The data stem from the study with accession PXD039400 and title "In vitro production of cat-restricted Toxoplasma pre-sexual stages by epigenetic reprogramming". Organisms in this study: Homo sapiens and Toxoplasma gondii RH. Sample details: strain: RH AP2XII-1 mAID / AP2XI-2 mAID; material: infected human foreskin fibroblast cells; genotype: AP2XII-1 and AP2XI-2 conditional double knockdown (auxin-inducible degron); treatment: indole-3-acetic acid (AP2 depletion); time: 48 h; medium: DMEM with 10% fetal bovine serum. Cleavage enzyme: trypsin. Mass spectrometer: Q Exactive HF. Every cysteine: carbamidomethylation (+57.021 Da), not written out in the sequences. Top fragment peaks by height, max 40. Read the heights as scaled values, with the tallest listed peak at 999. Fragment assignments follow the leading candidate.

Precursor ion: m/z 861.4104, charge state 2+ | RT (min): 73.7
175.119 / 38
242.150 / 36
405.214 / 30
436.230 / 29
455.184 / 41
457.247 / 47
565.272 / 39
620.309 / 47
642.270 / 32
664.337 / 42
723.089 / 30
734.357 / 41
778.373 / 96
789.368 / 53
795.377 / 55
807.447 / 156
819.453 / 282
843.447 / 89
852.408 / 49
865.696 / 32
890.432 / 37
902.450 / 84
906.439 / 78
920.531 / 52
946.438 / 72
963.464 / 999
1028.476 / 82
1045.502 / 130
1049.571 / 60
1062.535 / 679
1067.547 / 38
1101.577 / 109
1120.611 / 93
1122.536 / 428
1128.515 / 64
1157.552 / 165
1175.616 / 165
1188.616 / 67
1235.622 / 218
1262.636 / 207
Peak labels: 175.119 is y1; 436.230 is y3; 565.272 is y4; 642.270 is b7-H2O; 664.337 is y5; 778.373 is y6; 852.408 is precursor-H2O++; 906.439 is y7; 946.438 is y8-NH3; 963.464 is y8; 1045.502 is y9-NH3; 1062.535 is y9; 1157.552 is b12; 1175.616 is y10; 1262.636 is y11
Potential peptides: {"TADGDSLVGQNVEFNR": 0.99}
Intensity explained: 55%
Bonds covered: 10 of 15
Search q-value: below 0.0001
Protein's organism: Toxoplasma gondii
Observed mass: 1720.806 Da
Order taken from the database: T1-D5, F14-N15